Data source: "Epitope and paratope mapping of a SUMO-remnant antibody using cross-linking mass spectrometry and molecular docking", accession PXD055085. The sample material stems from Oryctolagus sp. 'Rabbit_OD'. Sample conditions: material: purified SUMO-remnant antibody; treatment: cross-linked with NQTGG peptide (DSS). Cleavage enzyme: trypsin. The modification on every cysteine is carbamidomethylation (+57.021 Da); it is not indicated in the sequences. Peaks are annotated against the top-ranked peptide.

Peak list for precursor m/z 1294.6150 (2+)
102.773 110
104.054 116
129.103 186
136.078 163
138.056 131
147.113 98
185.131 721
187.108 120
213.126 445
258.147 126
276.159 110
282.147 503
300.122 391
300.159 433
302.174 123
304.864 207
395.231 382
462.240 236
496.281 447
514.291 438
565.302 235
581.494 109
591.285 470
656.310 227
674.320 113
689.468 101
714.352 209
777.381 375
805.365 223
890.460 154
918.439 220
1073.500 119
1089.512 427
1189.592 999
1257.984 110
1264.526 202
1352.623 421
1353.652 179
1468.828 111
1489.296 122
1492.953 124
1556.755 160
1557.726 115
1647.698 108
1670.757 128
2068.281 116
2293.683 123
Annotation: {"147.11": "y1+", "276.16": "y2+", "462.24": "y3+", "591.29": "y4+", "777.38": "y6+", "890.46": "y7+", "1189.59": "y10+", "1352.62": "y11+", "1556.76": "y13+", "1670.76": "y14+", "213.13": "b2+", "300.16": "b3+", "514.29": "b5+", "674.32": "b6+", "805.37": "b7+", "918.44": "b8+", "1089.51": "b10+", "129.10": "y1-H2O+", "258.15": "y2-H2O+", "282.15": "b3-H2O+", "395.23": "b4-H2O+", "496.28": "b5-H2O+", "656.31": "b6-H2O+", "185.13": "a2+", "187.11": "int(VS)", "300.12": "int(PSD)", "302.17": "int(SLT)", "104.05": "Imm-M", "136.08": "Imm-Y"}
Plausible peptides:
  [Delta:H(2)C(2)]-SVSLTCMINGFYPSDISVEWEK, probability 0.90
Precursor mass error: +6.9 ppm
Explained intensity: 78%
Bond coverage: 16 of 21
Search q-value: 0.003
Order not fixed by the main ion series: S1-V2, L4-T5, P13-D15, S17-V18